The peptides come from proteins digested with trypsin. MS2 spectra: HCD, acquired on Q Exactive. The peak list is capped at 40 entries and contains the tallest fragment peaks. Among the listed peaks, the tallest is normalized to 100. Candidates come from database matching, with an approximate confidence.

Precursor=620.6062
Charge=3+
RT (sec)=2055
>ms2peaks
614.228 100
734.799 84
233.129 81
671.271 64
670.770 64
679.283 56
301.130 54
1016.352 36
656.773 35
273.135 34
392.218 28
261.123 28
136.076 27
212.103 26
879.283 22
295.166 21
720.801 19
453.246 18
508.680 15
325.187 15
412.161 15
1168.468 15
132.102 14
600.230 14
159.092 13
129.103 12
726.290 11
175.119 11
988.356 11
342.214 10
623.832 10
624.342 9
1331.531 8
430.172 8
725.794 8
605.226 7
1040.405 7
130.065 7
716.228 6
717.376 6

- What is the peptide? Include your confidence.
  #1 HYEC(cam)SSDHPNLQPYL 99%

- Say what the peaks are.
  132.10 (y1); 295.17 (y2); 392.22 (y3); 301.13 (b2); 430.17 (b3); 1016.35 (b8); 508.68 (b8²⁺); 614.23 (b10²⁺); 670.77 (b11²⁺); 734.80 (b12²⁺); 412.16 (b3-H2O); 605.23 (b10-H2O²⁺); 725.79 (b12-H2O²⁺); 726.29 (b12-NH3²⁺); 273.14 (a2); 988.36 (a8); 212.10 (internal PN); 233.13 (internal PY-CO); 261.12 (internal PY); 325.19 (internal PNL); 453.25 (internal PNLQ); 136.08 (immonium Y); 671.27 (b11²⁺ 13C)

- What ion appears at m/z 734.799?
  You are looking at b12²⁺ at m/z 734.799, which corresponds to the first 12 residues (HYECSSDHPNLQ), charge 2+.